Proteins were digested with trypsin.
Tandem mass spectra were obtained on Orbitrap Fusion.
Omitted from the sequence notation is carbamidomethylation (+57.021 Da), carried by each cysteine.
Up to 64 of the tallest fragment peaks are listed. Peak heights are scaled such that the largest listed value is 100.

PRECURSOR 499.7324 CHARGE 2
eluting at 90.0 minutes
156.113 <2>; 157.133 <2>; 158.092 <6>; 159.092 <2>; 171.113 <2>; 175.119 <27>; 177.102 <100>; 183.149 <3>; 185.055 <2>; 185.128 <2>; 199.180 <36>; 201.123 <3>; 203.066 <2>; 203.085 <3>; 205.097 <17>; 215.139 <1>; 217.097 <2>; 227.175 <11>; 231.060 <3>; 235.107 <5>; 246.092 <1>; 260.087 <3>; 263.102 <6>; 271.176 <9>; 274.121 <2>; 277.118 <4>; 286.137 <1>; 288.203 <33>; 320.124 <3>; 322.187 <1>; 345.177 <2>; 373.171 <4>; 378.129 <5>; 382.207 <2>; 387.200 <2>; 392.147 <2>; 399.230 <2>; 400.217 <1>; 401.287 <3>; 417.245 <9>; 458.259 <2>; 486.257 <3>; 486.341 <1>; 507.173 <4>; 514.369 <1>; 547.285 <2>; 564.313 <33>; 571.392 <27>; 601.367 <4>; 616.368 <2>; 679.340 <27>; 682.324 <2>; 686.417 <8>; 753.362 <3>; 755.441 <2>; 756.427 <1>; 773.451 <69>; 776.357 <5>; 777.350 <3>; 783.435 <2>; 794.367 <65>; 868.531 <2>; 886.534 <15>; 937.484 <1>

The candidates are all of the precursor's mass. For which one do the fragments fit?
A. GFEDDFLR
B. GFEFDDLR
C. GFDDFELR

Candidate C. Matched b and y ions per candidate: 4 for A, 4 for B and 8 for C.

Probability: 99%
Fragment assignments:
- a2, 177.102
- y6, 794.367
- y4, 564.313
- y2, 288.203
- y1, 175.119
- y5, 679.340
- b2, 205.097
- y3, 417.245
- y2-NH3, 271.176
- y1-NH3, 158.092
- internal FD, 263.102
- internal FDD, 378.129
- y6-H2O, 776.357
- internal FD-CO, 235.107
- internal FE, 277.118
- internal DDFE, 507.173
- b3, 320.124
- internal DD, 231.060
- internal DFE, 392.147
- internal DD-CO, 203.066
- y3-H2O, 399.230
- y4-NH3, 547.285
- y3-NH3, 400.217
Likely interfering peptide: ILSDGLILR [z=2] - b2 227.175, y3 401.287, b5 486.257, y4 514.369, y5 571.392, y6 686.417, y7 773.451, y8 886.534